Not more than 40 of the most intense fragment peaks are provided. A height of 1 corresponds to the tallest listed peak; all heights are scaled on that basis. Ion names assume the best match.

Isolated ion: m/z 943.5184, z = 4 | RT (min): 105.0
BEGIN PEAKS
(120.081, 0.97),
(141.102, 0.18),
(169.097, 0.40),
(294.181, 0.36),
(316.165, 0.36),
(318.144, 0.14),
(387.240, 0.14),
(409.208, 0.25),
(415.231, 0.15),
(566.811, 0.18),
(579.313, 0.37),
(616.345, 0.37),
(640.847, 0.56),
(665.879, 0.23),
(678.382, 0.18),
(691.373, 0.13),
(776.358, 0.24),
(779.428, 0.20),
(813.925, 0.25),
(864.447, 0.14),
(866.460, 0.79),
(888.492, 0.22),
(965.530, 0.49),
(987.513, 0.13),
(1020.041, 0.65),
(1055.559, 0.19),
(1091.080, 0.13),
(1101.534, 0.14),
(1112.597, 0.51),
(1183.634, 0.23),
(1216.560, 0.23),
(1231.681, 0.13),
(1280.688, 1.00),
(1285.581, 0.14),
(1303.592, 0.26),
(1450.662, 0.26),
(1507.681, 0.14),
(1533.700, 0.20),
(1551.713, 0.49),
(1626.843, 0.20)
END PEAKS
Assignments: 1626.843 y14; 813.925 y14^2; 864.447 y15^2 +T; 1020.041 y18^2 +PTI; 1055.559 y19^2 +A; 1091.080 y20^2 +A; 888.492 b8; 566.811 b10^2 +PF; 1231.681 b11 +V; 616.345 b11^2; 665.879 b12^2 +V; 316.165 int. FAP; 415.231 int. APFV; 120.081 immonium F
Possible identities:
* VLRTAEFAPFVVFIAAPTITPGLNEDESLQRLQK (prob. 0.90)
Modified residues: none
Mass error: +1.0 ppm
Share of listed intensity explained: 34%
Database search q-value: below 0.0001
From protein: Peripheral plasma membrane protein CASK (Cask, O70589)
Taxon: Mus musculus
Neutral mass: 3770.044 Da
Order not shown by the fragments: V1-A8, P9-F10, F13-I14, P17-I19, P21-K34
Looks chimeric with: TSFLFRYADDSFTPAFVSTVGIDFK (3+, m/z 944.47): 294.181 y2; 409.208 y3; 579.313 y5; 678.382 y6; 779.428 y7; 866.460 y8; 965.530 y9; 1101.534 b9; 1112.597 y10; 1183.634 y11; 1216.560 b10; 1280.688 y12; 1303.592 b11; 1450.662 b12; 1551.713 b13

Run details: The sample originates from Mus musculus. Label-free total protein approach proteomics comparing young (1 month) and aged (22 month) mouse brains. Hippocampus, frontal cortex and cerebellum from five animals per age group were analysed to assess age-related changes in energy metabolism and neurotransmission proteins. Sample conditions: strain: C57BL/10J; extract: SDS lysate, MED FASP LysC and trypsin digest. Proteolysis: trypsin. Setup: Q Exactive HF, HCD.